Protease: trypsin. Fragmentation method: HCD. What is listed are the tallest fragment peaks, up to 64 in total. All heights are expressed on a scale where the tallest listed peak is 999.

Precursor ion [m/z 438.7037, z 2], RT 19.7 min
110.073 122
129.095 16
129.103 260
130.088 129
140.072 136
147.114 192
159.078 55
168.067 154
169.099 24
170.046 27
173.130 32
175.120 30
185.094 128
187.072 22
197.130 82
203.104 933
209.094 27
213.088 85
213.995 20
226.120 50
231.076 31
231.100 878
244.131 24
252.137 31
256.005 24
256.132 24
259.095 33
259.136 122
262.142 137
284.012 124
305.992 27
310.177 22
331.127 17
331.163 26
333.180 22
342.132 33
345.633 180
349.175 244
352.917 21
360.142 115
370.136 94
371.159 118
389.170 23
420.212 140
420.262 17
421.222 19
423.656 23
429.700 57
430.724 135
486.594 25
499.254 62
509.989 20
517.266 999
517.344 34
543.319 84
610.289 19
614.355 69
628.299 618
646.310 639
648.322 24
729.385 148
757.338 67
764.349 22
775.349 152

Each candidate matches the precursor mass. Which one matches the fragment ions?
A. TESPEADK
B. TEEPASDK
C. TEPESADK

(B)
Matching b and y ions: 6 for A, 10 for B and 7 for C.

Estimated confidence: 0.99
Ions assigned: 517.27 = y5, 203.10 = a2, 231.10 = b2, 646.31 = y6, 628.30 = y6-H2O, 129.10 = y1-H2O, 349.18 = y3, 147.11 = y1, 775.35 = y7, 420.21 = y4, 262.14 = y2, 130.09 = y1-NH3, 259.14 = y5^2, 371.16 = internal-PASD, 360.14 = b3, 213.09 = b2-H2O, 757.34 = y7-H2O, 499.25 = y5-H2O, 429.70 = precursor-H2O^2, 159.08 = internal-AS, 342.13 = b3-H2O, 259.10 = internal-EE, 331.16 = y3-H2O, 244.13 = y2-H2O, 169.10 = internal-PA, 256.13 = internal-PAS